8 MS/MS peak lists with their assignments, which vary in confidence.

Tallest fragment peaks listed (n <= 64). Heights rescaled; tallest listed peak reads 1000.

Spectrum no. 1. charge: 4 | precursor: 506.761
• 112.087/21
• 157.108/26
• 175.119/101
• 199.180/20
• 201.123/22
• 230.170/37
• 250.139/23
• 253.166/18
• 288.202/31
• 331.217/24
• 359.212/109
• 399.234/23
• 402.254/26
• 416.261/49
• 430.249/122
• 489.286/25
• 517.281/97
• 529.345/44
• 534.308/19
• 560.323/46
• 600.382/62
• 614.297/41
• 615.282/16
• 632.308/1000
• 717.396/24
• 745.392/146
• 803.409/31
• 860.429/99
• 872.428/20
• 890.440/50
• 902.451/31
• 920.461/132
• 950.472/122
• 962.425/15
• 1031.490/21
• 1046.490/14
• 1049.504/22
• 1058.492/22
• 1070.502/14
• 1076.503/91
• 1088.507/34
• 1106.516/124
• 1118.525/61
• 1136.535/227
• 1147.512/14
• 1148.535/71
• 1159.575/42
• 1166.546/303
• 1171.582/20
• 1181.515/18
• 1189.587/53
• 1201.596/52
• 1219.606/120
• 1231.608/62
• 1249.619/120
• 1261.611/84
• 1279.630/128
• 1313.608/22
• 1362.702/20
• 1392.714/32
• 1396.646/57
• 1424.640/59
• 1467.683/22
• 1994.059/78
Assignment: (+229.16)-EASDIISESPQALQLR, carrying a calcium ion in place of two protons (+37.947 Da) at an undetermined site (fairly confident, 90%)
Neutral mass: 2023.015 Da
Ions assigned:
• 112.087/21 imm(R-NH3)
• 157.108/26 y1-H2O
• 175.119/101 y1
• 199.180/20 unknown
• 201.123/22 internal-IS
• 230.170/37 cleaved tag
• 250.139/23 unknown
• 253.166/18 unknown
• 288.202/31 y2
• 331.217/24 a1
• 359.212/109 b1
• 399.234/23 y3-NH3
• 402.254/26 a2
• 416.261/49 y3
• 430.249/122 b2
• 489.286/25 a3
• 517.281/97 b3
• 529.345/44 y4
• 534.308/19 unknown
• 560.323/46 unknown
• 600.382/62 y5
• 614.297/41 b4-H2O
• 615.282/16 unknown
• 632.308/1000 b4
• 717.396/24 a5
• 745.392/146 b5
• 803.409/31 unknown
• 860.429/99 unknown
• 872.428/20 unknown
• 890.440/50 unknown
• 902.451/31 unknown
• 920.461/132 unknown
• 950.472/122 unknown
• 962.425/15 unknown
• 1031.490/21 unknown
• 1046.490/14 unknown
• 1049.504/22 unknown
• 1058.492/22 unknown
• 1070.502/14 unknown
• 1076.503/91 unknown
• 1088.507/34 unknown
• 1106.516/124 unknown
• 1118.525/61 unknown
• 1136.535/227 unknown
• 1147.512/14 unknown
• 1148.535/71 y10-H2O
• 1159.575/42 unknown
• 1166.546/303 y10
• 1171.582/20 unknown
• 1181.515/18 b9-H2O
• 1189.587/53 unknown
• 1201.596/52 unknown
• 1219.606/120 unknown
• 1231.608/62 unknown
• 1249.619/120 unknown
• 1261.611/84 y11-H2O
• 1279.630/128 y11
• 1313.608/22 unknown
• 1362.702/20 unknown
• 1392.714/32 y12
• 1396.646/57 a11
• 1424.640/59 b11
• 1467.683/22 unknown
• 1994.059/78 unknown

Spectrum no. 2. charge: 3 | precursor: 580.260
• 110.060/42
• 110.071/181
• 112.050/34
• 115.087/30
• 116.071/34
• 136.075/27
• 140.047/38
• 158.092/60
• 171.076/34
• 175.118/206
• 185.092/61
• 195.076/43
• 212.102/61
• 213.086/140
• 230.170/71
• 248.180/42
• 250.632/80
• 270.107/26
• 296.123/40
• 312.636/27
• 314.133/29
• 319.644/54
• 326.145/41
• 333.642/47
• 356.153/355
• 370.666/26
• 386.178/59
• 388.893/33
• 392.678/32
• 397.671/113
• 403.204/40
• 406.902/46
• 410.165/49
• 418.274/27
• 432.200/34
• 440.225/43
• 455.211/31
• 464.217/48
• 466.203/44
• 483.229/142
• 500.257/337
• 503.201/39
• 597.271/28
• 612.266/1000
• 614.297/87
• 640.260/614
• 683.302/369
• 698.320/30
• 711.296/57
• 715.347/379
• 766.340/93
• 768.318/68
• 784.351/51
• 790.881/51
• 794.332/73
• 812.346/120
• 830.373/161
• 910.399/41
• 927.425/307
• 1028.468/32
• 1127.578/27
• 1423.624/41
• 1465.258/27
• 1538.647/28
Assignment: ADRC(+57.02)HATPDTNPNNR (confident, 99%)
Protein match: Uncharacterized protein (NEMVEDRAFT_v1g238064, A7RGF1)
Protein positions: 353-367
Neutral mass: 1737.758 Da
Ions assigned:
• 110.060/42 unknown
• 110.071/181 imm(H)
• 112.050/34 unknown
• 115.087/30 unknown
• 116.071/34 unknown
• 136.075/27 unknown
• 140.047/38 unknown
• 158.092/60 y1-NH3
• 171.076/34 unknown
• 175.118/206 y1
• 185.092/61 internal-PD-CO
• 195.076/43 unknown
• 212.102/61 internal-NP
• 213.086/140 internal-PD
• 230.170/71 unknown
• 248.180/42 unknown
• 250.632/80 y4(2+)
• 270.107/26 unknown
• 296.123/40 internal-TPD-H2O
• 312.636/27 unknown
• 314.133/29 internal-TPD
• 319.644/54 unknown
• 326.145/41 b3-NH3
• 333.642/47 unknown
• 356.153/355 b6(2+)
• 370.666/26 unknown
• 386.178/59 y3-NH3
• 388.893/33 unknown
• 392.678/32 unknown
• 397.671/113 b7-H2O(2+)
• 403.204/40 y3
• 406.902/46 unknown
• 410.165/49 unknown
• 418.274/27 unknown
• 432.200/34 unknown
• 440.225/43 unknown
• 455.211/31 unknown
• 464.217/48 y8(2+)
• 466.203/44 y12(3+)
• 483.229/142 y4-NH3
• 500.257/337 y4
• 503.201/39 b4
• 597.271/28 y5-NH3
• 612.266/1000 a5
• 614.297/87 y5
• 640.260/614 b5
• 683.302/369 a6
• 698.320/30 y6-NH3
• 711.296/57 b6
• 715.347/379 y6
• 766.340/93 unknown
• 768.318/68 unknown
• 784.351/51 a7
• 790.881/51 unknown
• 794.332/73 b7-H2O
• 812.346/120 b7
• 830.373/161 y7
• 910.399/41 y8-NH3
• 927.425/307 y8
• 1028.468/32 y9
• 1127.578/27 unknown
• 1423.624/41 unknown
• 1465.258/27 unknown
• 1538.647/28 unknown

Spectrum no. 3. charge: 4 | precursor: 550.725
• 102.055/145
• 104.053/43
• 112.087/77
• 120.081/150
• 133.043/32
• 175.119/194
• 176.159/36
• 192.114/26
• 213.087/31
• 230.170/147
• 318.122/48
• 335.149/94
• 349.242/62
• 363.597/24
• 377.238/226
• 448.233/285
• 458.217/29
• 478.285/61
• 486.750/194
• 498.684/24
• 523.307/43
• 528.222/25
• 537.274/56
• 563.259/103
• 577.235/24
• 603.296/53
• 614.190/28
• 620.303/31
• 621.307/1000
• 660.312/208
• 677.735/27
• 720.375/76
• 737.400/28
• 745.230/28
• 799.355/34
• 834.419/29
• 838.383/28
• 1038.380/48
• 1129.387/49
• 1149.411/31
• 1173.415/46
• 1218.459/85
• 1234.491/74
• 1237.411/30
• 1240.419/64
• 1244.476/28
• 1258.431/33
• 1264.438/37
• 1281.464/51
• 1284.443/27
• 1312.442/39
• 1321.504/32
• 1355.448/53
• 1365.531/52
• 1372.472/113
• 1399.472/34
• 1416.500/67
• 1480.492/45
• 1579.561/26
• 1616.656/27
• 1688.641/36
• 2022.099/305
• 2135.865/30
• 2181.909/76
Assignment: (+229.16)-FEDVNEC(+57.02)TM(+15.99)MPDLC(+57.02)R plus a potassium ion in place of a proton (+37.956 Da), site not determined (tentative, 45%) or (+229.16)-FEDVNEC(+57.02)TMM(+15.99)PDLC(+57.02)R + a potassium ion in place of a proton (+37.956 Da) (site open) (tentative, 45%)
The peaks do not settle the modification site.
Protein match: Uncharacterized protein (NEMVEDRAFT_v1g212, A7SBZ1)
Protein positions: 362-376
Neutral mass: 2198.871 Da
Ions assigned (top candidate):
• 102.055/145 imm(E)
• 104.053/43 imm(M)
• 112.087/77 imm(R-NH3)
• 120.081/150 imm(F)
• 133.043/32 imm(C(cam))
• 175.119/194 y1
• 176.159/36 unknown
• 192.114/26 unknown
• 213.087/31 internal-PD
• 230.170/147 cleaved tag
• 318.122/48 y2-NH3
• 335.149/94 y2
• 349.242/62 a1
• 363.597/24 unknown
• 377.238/226 b1
• 448.233/285 y3
• 458.217/29 unknown
• 478.285/61 a2
• 486.750/194 unknown
• 498.684/24 unknown
• 523.307/43 unknown
• 528.222/25 unknown
• 537.274/56 unknown
• 563.259/103 y4
• 577.235/24 unknown
• 603.296/53 b3-H2O
• 614.190/28 unknown
• 620.303/31 unknown
• 621.307/1000 b3
• 660.312/208 y5
• 677.735/27 unknown
• 720.375/76 b4
• 737.400/28 unknown
• 745.230/28 unknown
• 799.355/34 unknown
• 834.419/29 b5
• 838.383/28 unknown
• 1038.380/48 unknown
• 1129.387/49 unknown
• 1149.411/31 unknown
• 1173.415/46 unknown
• 1218.459/85 unknown
• 1234.491/74 unknown
• 1237.411/30 unknown
• 1240.419/64 unknown
• 1244.476/28 b8-H2O
• 1258.431/33 unknown
• 1264.438/37 unknown
• 1281.464/51 unknown
• 1284.443/27 unknown
• 1312.442/39 unknown
• 1321.504/32 unknown
• 1355.448/53 unknown
• 1365.531/52 unknown
• 1372.472/113 unknown
• 1399.472/34 unknown
• 1416.500/67 y11-CH4SO
• 1480.492/45 y11
• 1579.561/26 y12
• 1616.656/27 unknown
• 1688.641/36 b12-CH4SO
• 2022.099/305 unknown
• 2135.865/30 unknown
• 2181.909/76 unknown

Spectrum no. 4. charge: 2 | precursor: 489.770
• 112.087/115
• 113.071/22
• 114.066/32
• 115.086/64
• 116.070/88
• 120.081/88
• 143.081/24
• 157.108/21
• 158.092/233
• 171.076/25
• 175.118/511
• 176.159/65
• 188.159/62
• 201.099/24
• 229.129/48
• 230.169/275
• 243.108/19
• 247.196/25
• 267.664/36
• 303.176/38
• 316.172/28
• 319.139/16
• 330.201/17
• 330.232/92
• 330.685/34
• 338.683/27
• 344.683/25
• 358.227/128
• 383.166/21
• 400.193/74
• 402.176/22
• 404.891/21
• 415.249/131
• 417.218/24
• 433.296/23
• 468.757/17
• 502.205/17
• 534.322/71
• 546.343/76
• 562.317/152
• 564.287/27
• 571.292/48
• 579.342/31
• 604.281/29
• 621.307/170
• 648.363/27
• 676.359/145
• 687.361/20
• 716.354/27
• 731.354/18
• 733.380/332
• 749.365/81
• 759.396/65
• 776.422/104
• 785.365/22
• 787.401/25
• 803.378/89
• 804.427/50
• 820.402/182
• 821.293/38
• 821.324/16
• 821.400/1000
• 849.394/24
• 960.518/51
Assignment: (+229.16)-QGFNGAR (confident, 99%)
Protein match: Fibrillar collagen NC1 domain-containing protein (NEMVEDRAFT_v1g205652, A7S288)
Protein positions: 1044-1050
Neutral mass: 977.525 Da
Ions assigned:
• 112.087/115 imm(R-NH3)
• 113.071/22 unknown
• 114.066/32 unknown
• 115.086/64 unknown
• 116.070/88 unknown
• 120.081/88 imm(F)
• 143.081/24 unknown
• 157.108/21 y1-H2O
• 158.092/233 y1-NH3
• 171.076/25 unknown
• 175.118/511 y1
• 176.159/65 unknown
• 188.159/62 unknown
• 201.099/24 unknown
• 229.129/48 y2-NH3
• 230.169/275 cleaved tag
• 243.108/19 internal-NGA
• 247.196/25 unknown
• 267.664/36 unknown
• 303.176/38 y3
• 316.172/28 unknown
• 319.139/16 internal-GFN
• 330.201/17 unknown
• 330.232/92 a1
• 330.685/34 unknown
• 338.683/27 unknown
• 344.683/25 unknown
• 358.227/128 b1
• 383.166/21 unknown
• 400.193/74 y4-NH3
• 402.176/22 unknown
• 404.891/21 unknown
• 415.249/131 b2
• 417.218/24 y4
• 433.296/23 unknown
• 468.757/17 unknown
• 502.205/17 unknown
• 534.322/71 a3
• 546.343/76 unknown
• 562.317/152 b3
• 564.287/27 y5
• 571.292/48 unknown
• 579.342/31 unknown
• 604.281/29 y6-NH3
• 621.307/170 y6
• 648.363/27 a4
• 676.359/145 b4
• 687.361/20 unknown
• 716.354/27 b5-NH3
• 731.354/18 unknown
• 733.380/332 b5
• 749.365/81 unknown
• 759.396/65 unknown
• 776.422/104 unknown
• 785.365/22 unknown
• 787.401/25 unknown
• 803.378/89 unknown
• 804.427/50 unknown
• 820.402/182 unknown
• 821.293/38 unknown
• 821.324/16 unknown
• 821.400/1000 unknown
• 849.394/24 unknown
• 960.518/51 unknown

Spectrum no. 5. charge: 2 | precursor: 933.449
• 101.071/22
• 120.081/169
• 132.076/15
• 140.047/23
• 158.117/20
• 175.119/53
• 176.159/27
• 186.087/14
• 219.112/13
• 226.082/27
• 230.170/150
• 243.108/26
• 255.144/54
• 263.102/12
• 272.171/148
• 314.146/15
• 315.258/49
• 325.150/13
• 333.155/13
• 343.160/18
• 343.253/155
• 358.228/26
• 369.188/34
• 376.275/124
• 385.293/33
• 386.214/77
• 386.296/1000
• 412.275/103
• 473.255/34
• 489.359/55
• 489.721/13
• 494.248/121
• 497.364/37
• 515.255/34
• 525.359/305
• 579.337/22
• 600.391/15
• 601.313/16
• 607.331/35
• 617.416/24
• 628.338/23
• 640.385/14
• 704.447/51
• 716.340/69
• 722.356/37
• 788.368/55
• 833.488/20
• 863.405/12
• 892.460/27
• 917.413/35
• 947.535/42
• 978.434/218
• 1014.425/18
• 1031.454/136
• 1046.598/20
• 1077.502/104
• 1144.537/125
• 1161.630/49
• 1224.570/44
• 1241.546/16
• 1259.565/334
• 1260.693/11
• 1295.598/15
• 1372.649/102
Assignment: (+229.16)-LC(+47.98)LDINEC(+57.02)LENPR (fairly confident, 90%)
Protein match: Uncharacterized protein (NEMVEDRAFT_v1g11770, A7SBY8)
Protein positions: 393-405
Neutral mass: 1864.883 Da
Ions assigned:
• 101.071/22 unknown
• 120.081/169 unknown
• 132.076/15 unknown
• 140.047/23 unknown
• 158.117/20 unknown
• 175.119/53 y1
• 176.159/27 unknown
• 186.087/14 unknown
• 219.112/13 unknown
• 226.082/27 unknown
• 230.170/150 cleaved tag
• 243.108/26 unknown
• 255.144/54 y2-NH3
• 263.102/12 unknown
• 272.171/148 y2
• 314.146/15 unknown
• 315.258/49 a1
• 325.150/13 unknown
• 333.155/13 unknown
• 343.160/18 internal-DIN
• 343.253/155 b1
• 358.228/26 unknown
• 369.188/34 y3-NH3
• 376.275/124 unknown
• 385.293/33 unknown
• 386.214/77 y3
• 386.296/1000 unknown
• 412.275/103 unknown
• 473.255/34 unknown
• 489.359/55 unknown
• 489.721/13 unknown
• 494.248/121 b2
• 497.364/37 unknown
• 515.255/34 y4
• 525.359/305 unknown
• 579.337/22 a3
• 600.391/15 unknown
• 601.313/16 unknown
• 607.331/35 b3
• 617.416/24 unknown
• 628.338/23 y5
• 640.385/14 unknown
• 704.447/51 unknown
• 716.340/69 unknown
• 722.356/37 b4
• 788.368/55 y6
• 833.488/20 unknown
• 863.405/12 unknown
• 892.460/27 unknown
• 917.413/35 y7
• 947.535/42 unknown
• 978.434/218 unknown
• 1014.425/18 y8-NH3
• 1031.454/136 y8
• 1046.598/20 unknown
• 1077.502/104 unknown
• 1144.537/125 y9
• 1161.630/49 unknown
• 1224.570/44 unknown
• 1241.546/16 y10-H2O
• 1259.565/334 y10
• 1260.693/11 unknown
• 1295.598/15 unknown
• 1372.649/102 y11

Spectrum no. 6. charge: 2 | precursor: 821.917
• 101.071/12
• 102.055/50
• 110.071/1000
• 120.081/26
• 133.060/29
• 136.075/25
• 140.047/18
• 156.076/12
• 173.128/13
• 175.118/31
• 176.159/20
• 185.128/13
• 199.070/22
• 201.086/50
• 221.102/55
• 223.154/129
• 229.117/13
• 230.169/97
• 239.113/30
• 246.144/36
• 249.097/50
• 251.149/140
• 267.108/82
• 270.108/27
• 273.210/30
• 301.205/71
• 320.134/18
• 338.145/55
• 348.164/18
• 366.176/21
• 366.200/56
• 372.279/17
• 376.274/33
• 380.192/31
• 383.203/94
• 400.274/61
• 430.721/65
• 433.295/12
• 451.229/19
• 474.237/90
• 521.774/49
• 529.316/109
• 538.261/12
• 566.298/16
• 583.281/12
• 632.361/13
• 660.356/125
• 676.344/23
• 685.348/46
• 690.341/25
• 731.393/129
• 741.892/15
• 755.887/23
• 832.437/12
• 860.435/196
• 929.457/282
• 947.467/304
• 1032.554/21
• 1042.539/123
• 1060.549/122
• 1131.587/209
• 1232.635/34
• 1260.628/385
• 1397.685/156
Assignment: (+229.16)-AVEMAESLAEHIN (confident, 99%)
Protein match: Reticulon-like protein (NEMVEDRAFT_v1g139520, A7SZV0)
Protein positions: 86-98
Neutral mass: 1641.819 Da
Ions assigned:
• 101.071/12 unknown
• 102.055/50 imm(E)
• 110.071/1000 imm(H)
• 120.081/26 unknown
• 133.060/29 y1
• 136.075/25 unknown
• 140.047/18 unknown
• 156.076/12 unknown
• 173.128/13 unknown
• 175.118/31 unknown
• 176.159/20 unknown
• 185.128/13 internal-LA
• 199.070/22 unknown
• 201.086/50 internal-AE
• 221.102/55 unknown
• 223.154/129 internal-HI-CO
• 229.117/13 y2-NH3
• 230.169/97 cleaved tag
• 239.113/30 internal-EH-CO
• 246.144/36 y2
• 249.097/50 internal-EH-H2O
• 251.149/140 internal-HI
• 267.108/82 internal-EH
• 270.108/27 unknown
• 273.210/30 a1
• 301.205/71 b1
• 320.134/18 internal-AEH-H2O
• 338.145/55 internal-AEH
• 348.164/18 unknown
• 366.176/21 y3-NH3
• 366.200/56 unknown
• 372.279/17 a2
• 376.274/33 unknown
• 380.192/31 internal-EHI
• 383.203/94 y3
• 400.274/61 b2
• 430.721/65 unknown
• 433.295/12 unknown
• 451.229/19 internal-LAEH
• 474.237/90 unknown
• 521.774/49 unknown
• 529.316/109 b3
• 538.261/12 unknown
• 566.298/16 unknown
• 583.281/12 y5
• 632.361/13 a4
• 660.356/125 b4
• 676.344/23 unknown
• 685.348/46 unknown
• 690.341/25 b11-H2O(2+)
• 731.393/129 b5
• 741.892/15 unknown
• 755.887/23 b12(2+)
• 832.437/12 a6
• 860.435/196 b6
• 929.457/282 b7-H2O
• 947.467/304 b7
• 1032.554/21 a8
• 1042.539/123 b8-H2O
• 1060.549/122 b8
• 1131.587/209 b9
• 1232.635/34 a10
• 1260.628/385 b10
• 1397.685/156 b11

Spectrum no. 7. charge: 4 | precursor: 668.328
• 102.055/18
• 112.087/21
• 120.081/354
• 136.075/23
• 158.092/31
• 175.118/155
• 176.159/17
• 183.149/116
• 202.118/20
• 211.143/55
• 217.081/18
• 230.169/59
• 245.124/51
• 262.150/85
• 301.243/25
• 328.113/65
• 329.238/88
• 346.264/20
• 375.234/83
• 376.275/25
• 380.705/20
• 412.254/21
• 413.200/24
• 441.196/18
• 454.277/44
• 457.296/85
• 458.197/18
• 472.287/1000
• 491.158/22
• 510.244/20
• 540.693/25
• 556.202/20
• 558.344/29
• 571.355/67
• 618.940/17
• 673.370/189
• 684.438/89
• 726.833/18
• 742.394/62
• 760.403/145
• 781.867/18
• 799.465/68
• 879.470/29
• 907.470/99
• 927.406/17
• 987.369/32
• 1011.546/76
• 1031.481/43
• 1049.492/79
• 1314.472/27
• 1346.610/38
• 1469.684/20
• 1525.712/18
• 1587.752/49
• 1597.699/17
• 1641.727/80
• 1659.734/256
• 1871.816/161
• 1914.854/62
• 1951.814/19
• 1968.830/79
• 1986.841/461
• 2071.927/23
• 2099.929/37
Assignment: (+229.16)-VQTDSFVSNELGDPDDLVPISR with a potassium ion in place of a proton (+37.956 Da) (unlocalised) (fairly confident, 90%)
Protein match: Translation initiation factor eIF2B subunit delta (NEMVEDRAFT_v1g174250, A7STS2)
Protein positions: 319-340
Neutral mass: 2669.283 Da
Ions assigned:
• 102.055/18 unknown
• 112.087/21 imm(R-NH3)
• 120.081/354 imm(F)
• 136.075/23 unknown
• 158.092/31 y1-NH3
• 175.118/155 y1
• 176.159/17 unknown
• 183.149/116 internal-PI-CO
• 202.118/20 unknown
• 211.143/55 internal-PI
• 217.081/18 internal-TD
• 230.169/59 cleaved tag
• 245.124/51 y2-NH3
• 262.150/85 y2
• 301.243/25 a1
• 328.113/65 internal-DPD
• 329.238/88 b1
• 346.264/20 unknown
• 375.234/83 y3
• 376.275/25 unknown
• 380.705/20 unknown
• 412.254/21 unknown
• 413.200/24 unknown
• 441.196/18 internal-PDDL
• 454.277/44 y4-H2O
• 457.296/85 b2
• 458.197/18 unknown
• 472.287/1000 y4
• 491.158/22 unknown
• 510.244/20 unknown
• 540.693/25 unknown
• 556.202/20 unknown
• 558.344/29 b3
• 571.355/67 y5
• 618.940/17 unknown
• 673.370/189 b4
• 684.438/89 y6
• 726.833/18 unknown
• 742.394/62 b5-H2O
• 760.403/145 b5
• 781.867/18 unknown
• 799.465/68 y7
• 879.470/29 a6
• 907.470/99 b6
• 927.406/17 unknown
• 987.369/32 unknown
• 1011.546/76 y9
• 1031.481/43 unknown
• 1049.492/79 unknown
• 1314.472/27 unknown
• 1346.610/38 unknown
• 1469.684/20 b11-H2O
• 1525.712/18 unknown
• 1587.752/49 unknown
• 1597.699/17 unknown
• 1641.727/80 b13-H2O
• 1659.734/256 b13
• 1871.816/161 b15
• 1914.854/62 unknown
• 1951.814/19 unknown
• 1968.830/79 b16-H2O
• 1986.841/461 b16
• 2071.927/23 a17
• 2099.929/37 b17

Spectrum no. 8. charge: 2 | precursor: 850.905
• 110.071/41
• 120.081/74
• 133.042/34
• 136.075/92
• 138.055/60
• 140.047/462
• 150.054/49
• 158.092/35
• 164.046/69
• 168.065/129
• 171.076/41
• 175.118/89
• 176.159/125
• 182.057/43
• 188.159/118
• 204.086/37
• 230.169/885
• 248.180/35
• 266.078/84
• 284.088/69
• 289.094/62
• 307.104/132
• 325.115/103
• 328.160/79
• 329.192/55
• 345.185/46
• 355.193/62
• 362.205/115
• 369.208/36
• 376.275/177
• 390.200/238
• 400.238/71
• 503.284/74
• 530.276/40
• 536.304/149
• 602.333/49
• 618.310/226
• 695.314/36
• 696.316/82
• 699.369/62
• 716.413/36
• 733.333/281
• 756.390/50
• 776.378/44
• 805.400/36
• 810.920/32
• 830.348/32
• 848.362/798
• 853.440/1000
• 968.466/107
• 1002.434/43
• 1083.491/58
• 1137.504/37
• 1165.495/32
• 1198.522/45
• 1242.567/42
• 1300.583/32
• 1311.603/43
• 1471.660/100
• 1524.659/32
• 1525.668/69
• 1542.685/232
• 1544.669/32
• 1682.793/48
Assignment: (+229.16)-C(+57.02)LDDDPGYC(+57.02)K(+229.16) (leaning, 75%) or something else (doubtful, 25%)
Neutral mass: 1699.795 Da
Ions assigned:
• 110.071/41 unknown
• 120.081/74 unknown
• 133.042/34 imm(C(cam))
• 136.075/92 imm(Y)
• 138.055/60 unknown
• 140.047/462 unknown
• 150.054/49 unknown
• 158.092/35 unknown
• 164.046/69 unknown
• 168.065/129 unknown
• 171.076/41 unknown
• 175.118/89 unknown
• 176.159/125 unknown
• 182.057/43 unknown
• 188.159/118 unknown
• 204.086/37 unknown
• 230.169/885 cleaved tag
• 248.180/35 unknown
• 266.078/84 unknown
• 284.088/69 unknown
• 289.094/62 unknown
• 307.104/132 unknown
• 325.115/103 unknown
• 328.160/79 unknown
• 329.192/55 unknown
• 345.185/46 unknown
• 355.193/62 unknown
• 362.205/115 a1
• 369.208/36 unknown
• 376.275/177 y1
• 390.200/238 b1
• 400.238/71 unknown
• 503.284/74 b2
• 530.276/40 unknown
• 536.304/149 y2
• 602.333/49 unknown
• 618.310/226 b3
• 695.314/36 unknown
• 696.316/82 unknown
• 699.369/62 y3
• 716.413/36 unknown
• 733.333/281 b4
• 756.390/50 y4
• 776.378/44 unknown
• 805.400/36 unknown
• 810.920/32 unknown
• 830.348/32 b5-H2O
• 848.362/798 b5
• 853.440/1000 y5
• 968.466/107 y6
• 1002.434/43 b7
• 1083.491/58 y7
• 1137.504/37 a8
• 1165.495/32 b8
• 1198.522/45 y8
• 1242.567/42 unknown
• 1300.583/32 unknown
• 1311.603/43 y9
• 1471.660/100 unknown
• 1524.659/32 unknown
• 1525.668/69 unknown
• 1542.685/232 unknown
• 1544.669/32 unknown
• 1682.793/48 unknown

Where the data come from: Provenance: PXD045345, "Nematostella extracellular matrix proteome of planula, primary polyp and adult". The sample derives from Nematostella vectensis. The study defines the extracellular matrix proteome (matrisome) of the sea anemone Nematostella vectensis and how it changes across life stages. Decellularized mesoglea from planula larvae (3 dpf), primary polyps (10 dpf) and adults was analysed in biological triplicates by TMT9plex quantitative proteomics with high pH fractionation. Digestion: trypsin. These spectra were measured on Q Exactive.